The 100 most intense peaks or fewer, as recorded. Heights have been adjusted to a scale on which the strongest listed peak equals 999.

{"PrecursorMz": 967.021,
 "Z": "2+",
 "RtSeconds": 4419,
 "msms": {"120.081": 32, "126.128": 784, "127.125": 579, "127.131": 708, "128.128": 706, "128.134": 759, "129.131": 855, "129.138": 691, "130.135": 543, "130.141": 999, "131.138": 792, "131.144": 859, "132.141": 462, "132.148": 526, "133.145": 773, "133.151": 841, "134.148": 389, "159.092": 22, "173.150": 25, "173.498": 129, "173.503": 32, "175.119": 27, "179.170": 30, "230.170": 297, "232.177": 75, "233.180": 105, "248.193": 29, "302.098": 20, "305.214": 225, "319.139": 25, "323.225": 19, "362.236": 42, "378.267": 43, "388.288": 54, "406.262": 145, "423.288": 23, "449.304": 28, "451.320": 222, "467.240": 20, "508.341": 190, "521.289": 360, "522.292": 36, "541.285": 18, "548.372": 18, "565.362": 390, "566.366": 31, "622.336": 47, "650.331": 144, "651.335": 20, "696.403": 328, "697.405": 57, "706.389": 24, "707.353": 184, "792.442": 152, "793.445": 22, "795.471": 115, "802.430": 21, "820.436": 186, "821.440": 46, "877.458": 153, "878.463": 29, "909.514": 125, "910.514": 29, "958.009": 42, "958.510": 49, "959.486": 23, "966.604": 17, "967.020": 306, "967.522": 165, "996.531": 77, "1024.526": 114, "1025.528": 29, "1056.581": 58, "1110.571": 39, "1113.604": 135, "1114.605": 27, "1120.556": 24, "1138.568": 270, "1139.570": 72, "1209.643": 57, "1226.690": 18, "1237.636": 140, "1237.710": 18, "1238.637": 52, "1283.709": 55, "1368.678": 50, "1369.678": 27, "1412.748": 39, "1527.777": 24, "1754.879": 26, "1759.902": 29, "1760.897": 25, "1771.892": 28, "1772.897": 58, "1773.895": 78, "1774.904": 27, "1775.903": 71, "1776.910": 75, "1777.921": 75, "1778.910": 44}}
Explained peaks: 120.08 = F immonium, 126.13 = tag reporter, 127.13 = tag reporter, 127.13 = tag reporter, 128.13 = tag reporter, 128.13 = tag reporter, 129.13 = tag reporter, 129.14 = tag reporter, 130.14 = tag reporter, 130.14 = tag reporter, 131.14 = tag reporter, 131.14 = tag reporter, 132.14 = tag reporter, 132.15 = tag reporter, 133.15 = tag reporter, 133.15 = tag reporter, 134.15 = tag reporter, 302.10 = internal DEG, 305.21 = cleaved tag, 319.14 = internal GFN, 378.27 = a1, 406.26 = b1, 451.32 = y1, 508.34 = y2, 521.29 = b2, 522.29 = b2 M+1, 565.36 = y3, 566.37 = y3 M+1, 622.34 = a3, 650.33 = b3, 651.34 = b3 M+1, 696.40 = y4, 697.41 = y4 M+1, 707.35 = b4, 792.44 = a5, 793.45 = a5 M+1, 795.47 = y5, 802.43 = b5-18, 820.44 = b5, 821.44 = b5 M+1, 877.46 = b6, 878.46 = b6 M+1, 909.51 = y6, 910.51 = y6 M+1, 958.01 = precursor-18(2+), 958.51 = precursor-18(2+) M+1, 967.02 = precursor(2+), 967.52 = precursor(2+) M+1, 996.53 = a7, 1024.53 = b7, 1025.53 = b7 M+1, 1056.58 = y7, 1110.57 = a8, 1113.60 = y8, 1114.61 = y8 M+1, 1120.56 = b8-18, 1138.57 = b8, 1139.57 = b8 M+1, 1209.64 = a9, 1226.69 = y9, 1237.64 = b9, 1238.64 = b9 M+1, 1283.71 = y10, 1368.68 = b10, 1369.68 = b10 M+1, 1412.75 = y11, 1527.78 = y12
What it could be:
#1 (+304.21)-TDEGLGFNVMGGK(+304.21) - 0.99
Formula: C72[13C]14H139N17[15N]4O26S
Monoisotopic mass: 1932.0272 Da
Matched intensity: 91%
Backbone bonds with an ion: 12 of 12
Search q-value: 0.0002
Taxon: Rattus norvegicus
Observed mass: 1932.027 Da
Order not fixed by the main ion series: none

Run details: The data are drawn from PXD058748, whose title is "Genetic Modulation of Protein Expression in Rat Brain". The analysed material came from Rattus norvegicus. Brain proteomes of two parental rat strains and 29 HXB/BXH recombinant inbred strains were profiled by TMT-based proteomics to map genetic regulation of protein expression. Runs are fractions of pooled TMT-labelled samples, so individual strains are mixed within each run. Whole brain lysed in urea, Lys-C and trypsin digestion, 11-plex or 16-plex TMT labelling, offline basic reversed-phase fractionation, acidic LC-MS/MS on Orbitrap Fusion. Conditions of this sample: material: whole brain. Digested with trypsin. The instrument in this experiment was Orbitrap Fusion; ions were fragmented by HCD.